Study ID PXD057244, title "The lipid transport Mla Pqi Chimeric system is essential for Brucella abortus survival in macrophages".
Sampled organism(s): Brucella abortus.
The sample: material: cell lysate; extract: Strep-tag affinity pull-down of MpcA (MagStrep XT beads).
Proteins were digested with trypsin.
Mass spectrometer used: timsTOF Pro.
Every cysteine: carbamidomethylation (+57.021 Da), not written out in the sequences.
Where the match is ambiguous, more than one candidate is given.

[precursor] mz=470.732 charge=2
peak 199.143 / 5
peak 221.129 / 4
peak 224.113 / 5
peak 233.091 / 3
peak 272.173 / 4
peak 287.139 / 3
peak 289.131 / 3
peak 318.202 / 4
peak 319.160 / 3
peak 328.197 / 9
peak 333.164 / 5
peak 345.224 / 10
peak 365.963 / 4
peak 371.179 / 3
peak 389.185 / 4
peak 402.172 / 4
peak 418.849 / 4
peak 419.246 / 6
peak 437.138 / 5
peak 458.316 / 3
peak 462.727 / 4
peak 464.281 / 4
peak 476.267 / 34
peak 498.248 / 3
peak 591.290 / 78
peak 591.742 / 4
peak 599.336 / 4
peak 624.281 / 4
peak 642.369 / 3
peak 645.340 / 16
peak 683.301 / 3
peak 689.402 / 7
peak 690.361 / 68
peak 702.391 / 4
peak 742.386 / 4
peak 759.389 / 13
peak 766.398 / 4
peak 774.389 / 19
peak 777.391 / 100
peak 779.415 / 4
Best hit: YSVDMAVR
P(correct): 0.99
PTMs: none
Elemental formula: C40H65N11O13S
Theoretical neutral mass: 939.4484 Da
Cleavages seen: 5 of 7
Source protein: Delta-aminolevulinic acid dehydratase (hemB, Q57DZ2)
Precursor neutral mass: 939.449 Da
Stretches of unproven order: A6-R8
Peak assignments: 345.224 is y3+, 476.267 is y4+, 591.290 is y5+, 690.361 is y6+, 777.391 is y7+, 328.197 is y3-NH3+, 759.389 is y7-H2O+, 233.091 is b2-H2O+